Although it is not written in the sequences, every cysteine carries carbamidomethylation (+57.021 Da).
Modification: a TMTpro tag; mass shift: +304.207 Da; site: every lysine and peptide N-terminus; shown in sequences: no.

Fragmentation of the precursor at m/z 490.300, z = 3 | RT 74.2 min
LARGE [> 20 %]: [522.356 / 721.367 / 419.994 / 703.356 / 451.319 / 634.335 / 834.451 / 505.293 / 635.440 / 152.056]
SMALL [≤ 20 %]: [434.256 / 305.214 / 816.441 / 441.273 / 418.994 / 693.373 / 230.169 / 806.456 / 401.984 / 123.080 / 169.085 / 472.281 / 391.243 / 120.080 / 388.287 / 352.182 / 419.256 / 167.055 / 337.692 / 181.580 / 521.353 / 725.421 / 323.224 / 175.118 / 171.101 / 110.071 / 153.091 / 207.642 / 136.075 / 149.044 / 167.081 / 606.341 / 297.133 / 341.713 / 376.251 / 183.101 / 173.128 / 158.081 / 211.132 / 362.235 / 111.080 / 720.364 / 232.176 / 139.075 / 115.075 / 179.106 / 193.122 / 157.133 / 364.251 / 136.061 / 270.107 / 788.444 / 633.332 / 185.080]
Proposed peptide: EAESLIAK
Posterior probability: 0.99
Molecular formula: C53[13C]14H115N11[15N]4O20
Calculated mass: 1467.8794 Da
Intensity explained: 58%
Backbone bonds with an ion: 7 of 7
Protein: T-complex protein 1 subunit beta (Cct2, P80314)
Protein's organism: Mus musculus
Residues whose order the peaks leave open: none
Peak labels:
  451.32 y1
  522.36 y2
  635.44 y3
  434.26 b1
  505.29 b2
  634.34 b3
  721.37 b4
  834.45 b5
  703.36 b4-H2O
  816.44 b5-H2O
  606.34 a3
  693.37 a4
  806.46 a5
  305.21 cleaved tag

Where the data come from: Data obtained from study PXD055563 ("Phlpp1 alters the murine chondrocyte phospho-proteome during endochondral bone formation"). Sample species: Mus musculus. Sample details: material: chondrocytes; extract: phosphopeptide enriched (Fe-NTA); fraction: 01. The digesting enzyme was trypsin. Acquired on Orbitrap Fusion Lumos.